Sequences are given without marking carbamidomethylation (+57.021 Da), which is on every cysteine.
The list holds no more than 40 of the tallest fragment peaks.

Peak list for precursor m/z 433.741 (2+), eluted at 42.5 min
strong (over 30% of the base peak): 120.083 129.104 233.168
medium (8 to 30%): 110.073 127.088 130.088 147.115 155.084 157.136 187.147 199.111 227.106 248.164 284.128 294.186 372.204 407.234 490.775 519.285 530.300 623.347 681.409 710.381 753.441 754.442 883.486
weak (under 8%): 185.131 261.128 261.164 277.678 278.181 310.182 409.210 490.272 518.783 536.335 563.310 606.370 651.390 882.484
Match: SGVTLDFK
Confidence: 99%
Formula: C39H63N9O13 | Theoretical neutral mass: 865.4545 Da | Matched intensity: 28% | Backbone bonds with an ion: 4 of 7 | Source protein: Helicase SNF2 (CKN69_09400, A0A7Z8CYR9) | Residues: 189-196 | Protein's organism: Carnobacterium divergens | Residues whose order the peaks leave open: S1-V3, T4-L5
Annotation: 147.115 (y1) | 294.186 (y2) | 409.210 (y3) | 623.347 (y5) | 130.088 (y1-NH3) | 120.083 (F immonium)

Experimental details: Experimental condition: material: bacterial cells; medium: meat simulation medium; time: exponential growth phase. Protease for the digest: trypsin. For these measurements the instrument was Q Exactive HF-X and fragmentation was done by HCD.